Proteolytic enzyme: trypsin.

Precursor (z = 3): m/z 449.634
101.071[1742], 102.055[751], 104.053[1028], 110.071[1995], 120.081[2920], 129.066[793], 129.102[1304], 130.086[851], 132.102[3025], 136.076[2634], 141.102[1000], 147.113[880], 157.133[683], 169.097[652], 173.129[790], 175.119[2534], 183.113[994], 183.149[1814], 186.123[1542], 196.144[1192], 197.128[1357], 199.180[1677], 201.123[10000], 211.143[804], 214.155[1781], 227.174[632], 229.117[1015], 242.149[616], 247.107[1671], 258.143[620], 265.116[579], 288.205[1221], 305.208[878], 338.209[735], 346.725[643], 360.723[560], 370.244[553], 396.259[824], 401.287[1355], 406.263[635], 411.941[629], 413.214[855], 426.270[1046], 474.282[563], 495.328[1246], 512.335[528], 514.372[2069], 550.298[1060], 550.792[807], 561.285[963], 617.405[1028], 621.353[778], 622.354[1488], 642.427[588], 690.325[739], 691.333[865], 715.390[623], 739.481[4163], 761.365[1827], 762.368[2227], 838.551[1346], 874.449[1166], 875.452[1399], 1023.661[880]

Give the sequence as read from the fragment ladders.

The precursor is at m/z 449.634, its charge is 3+, and its neutral mass is 1345.880 Da.

y ladder (C-terminus first), start = water + proton (19.018):
y1 175.119: +156.101 = R
y2 288.205: +113.086 = L/I
y3 401.287: +113.082 = L/I
y4 514.372: +113.085 = L/I
y5 642.427: +128.055 = Q
y6 739.481: +97.054 = P
y7 838.551: +99.070 = V
y8 1023.661: +185.110 = K(+57.02)
Step from the final y ion to the whole peptide (MH+): 323.23 = an unassigned stretch

Reading, N- to C-terminus: [323.23]K[+57.0215]VPQLLLR (unresolved stretches are given as masses). Any L could be I.

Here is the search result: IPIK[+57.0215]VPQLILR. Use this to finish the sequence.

IPI accounts for the 323.23 gap (calc. 323.221).
Calculated mass 1345.881 Da; observed 1345.880 Da.

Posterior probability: 90%
Assigned peaks: 101.07: imm(Q); 175.12: y1; 183.15: a2; 211.14: b2; 288.21: y2; 370.24: y6^2; 396.26: internal PIK[+57.0215]; 401.29: y3; 411.94: y10^3; 495.33: internal PIK[+57.0215]V; 512.34: y8^2; 514.37: y4; 617.41: y10^2; 642.43: y5; 739.48: y6; 838.55: y7; 1023.66: y8